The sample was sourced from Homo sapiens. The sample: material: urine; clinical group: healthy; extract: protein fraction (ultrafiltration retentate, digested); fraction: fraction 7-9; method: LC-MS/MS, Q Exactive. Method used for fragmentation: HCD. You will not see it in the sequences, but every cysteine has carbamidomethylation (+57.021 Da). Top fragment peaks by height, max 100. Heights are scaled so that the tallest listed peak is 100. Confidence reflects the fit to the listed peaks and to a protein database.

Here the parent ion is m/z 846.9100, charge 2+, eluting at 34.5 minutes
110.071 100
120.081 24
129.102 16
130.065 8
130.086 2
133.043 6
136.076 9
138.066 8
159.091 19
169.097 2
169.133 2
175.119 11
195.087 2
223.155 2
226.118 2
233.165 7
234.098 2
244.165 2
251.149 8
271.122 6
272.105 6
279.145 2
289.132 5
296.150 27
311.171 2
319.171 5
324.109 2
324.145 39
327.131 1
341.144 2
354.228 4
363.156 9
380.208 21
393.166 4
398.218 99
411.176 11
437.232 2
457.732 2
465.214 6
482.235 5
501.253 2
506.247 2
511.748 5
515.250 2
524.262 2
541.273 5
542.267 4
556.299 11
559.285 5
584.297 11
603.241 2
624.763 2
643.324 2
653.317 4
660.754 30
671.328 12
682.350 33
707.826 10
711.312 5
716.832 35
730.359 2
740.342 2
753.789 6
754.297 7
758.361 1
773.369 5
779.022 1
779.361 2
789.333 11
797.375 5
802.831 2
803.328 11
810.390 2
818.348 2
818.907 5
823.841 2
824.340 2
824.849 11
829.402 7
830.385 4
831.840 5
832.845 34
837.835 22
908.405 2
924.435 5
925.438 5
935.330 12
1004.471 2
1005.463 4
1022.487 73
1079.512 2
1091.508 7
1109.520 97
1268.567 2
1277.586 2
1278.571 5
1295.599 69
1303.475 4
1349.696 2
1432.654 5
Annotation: y1 = 175.12; y3 = 319.17; y4 = 482.24; y6 = 682.35; y7 = 797.38; y8 = 925.44; y9 = 1022.49; y9(2+) = 511.75; y10 = 1109.52; y11 = 1295.60; y12 = 1432.65; y12(2+) = 716.83; y13(2+) = 773.37; b3 = 398.22; b4 = 584.30; b5 = 671.33; y7-18 = 779.36; y8-17 = 908.41; y9-18 = 1004.47; y9-17 = 1005.46; y10-18 = 1091.51; y11-18 = 1277.59; y11-17 = 1278.57; b3-18 = 380.21; b5-18 = 653.32; b12-17(2+) = 707.83; a2 = 233.17; a4 = 556.30; internal LH-28 = 223.16; internal PQ = 226.12; internal LH = 251.15; internal HW-28 = 296.15; internal HW = 324.15; internal PQD = 341.14; internal HWS-18 = 393.17; internal HWS = 411.18; internal LHW = 437.23; internal LHWS = 524.26; imm. H = 110.07; imm. F = 120.08; imm. Y = 136.08; imm. W = 159.09
Interpretation: FLHWSPQDSLYGSR
ID confidence: 99%
Modifications: none
Molecular formula: C78H109N21O22
Monoisotopic mass: 1691.8056 Da
Mass error: -0.1 ppm
Matched intensity: 72%
Protein match: Glutaminyl-peptide cyclotransferase (QPCT, Q16769)
Position in protein: 204-217
Organism: Homo sapiens
Observed mass: 1691.805 Da